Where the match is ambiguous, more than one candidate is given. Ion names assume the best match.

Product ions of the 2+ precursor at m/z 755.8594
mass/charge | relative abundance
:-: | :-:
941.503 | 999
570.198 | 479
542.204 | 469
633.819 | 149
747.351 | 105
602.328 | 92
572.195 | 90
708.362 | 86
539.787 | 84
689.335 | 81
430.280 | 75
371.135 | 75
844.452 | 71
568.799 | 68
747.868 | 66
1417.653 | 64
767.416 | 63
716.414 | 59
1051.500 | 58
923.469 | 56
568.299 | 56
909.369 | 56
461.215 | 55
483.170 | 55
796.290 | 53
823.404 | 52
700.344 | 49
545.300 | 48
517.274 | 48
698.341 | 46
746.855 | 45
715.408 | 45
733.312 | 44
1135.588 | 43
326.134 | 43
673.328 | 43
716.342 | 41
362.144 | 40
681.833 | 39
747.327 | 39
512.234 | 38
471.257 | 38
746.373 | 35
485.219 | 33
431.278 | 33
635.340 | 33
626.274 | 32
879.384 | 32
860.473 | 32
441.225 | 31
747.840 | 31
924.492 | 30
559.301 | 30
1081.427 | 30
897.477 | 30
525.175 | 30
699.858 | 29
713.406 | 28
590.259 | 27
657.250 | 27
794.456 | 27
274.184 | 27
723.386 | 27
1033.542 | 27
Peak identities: 430.280 (y4), 545.300 (y5 +D), 602.328 (y6 +G), 715.408 (y7 +I), 844.452 (y8 +E), 941.503 (y9 +P), 471.257 (y9^2), 539.787 (y10^2 +H), 1135.588 (y11 +G), 568.299 (y11^2), 633.819 (y12^2 +M), 698.341 (y13^2 +E), 570.198 (b5), 796.290 (b7 +PE), 909.369 (b8 +I), 1081.427 (b10 +GD), 924.492 (y9-NH3), 559.301 (y11-H2O^2), 689.335 (y13-H2O^2), 542.204 (a5), 746.855 (prec-H2O^2), 512.234 (internal-PEIGD), 568.799 (y11^2 M+1)
Match: DEMGHPEIGDAIAR [0.99]
Modifications: none
Calculated mass: 1509.6882 Da
Error: +10.6 ppm
Share of listed intensity explained: 63%
Backbone bonds with an ion: 10 of 13
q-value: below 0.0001
From protein: Farnesyl pyrophosphate synthase (FDPS, P14324)
Location: 97-110
Organism: Homo sapiens
Neutral mass: 1509.704 Da
Termini: one end was not made by the enzyme

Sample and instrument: The sample material stems from Homo sapiens. Sample details: material: cerebral cortex; clinical group: Alzheimer disease; extract: sarkosyl-insoluble fraction. Protease for the digest: trypsin. MS/MS acquired on timsTOF Pro.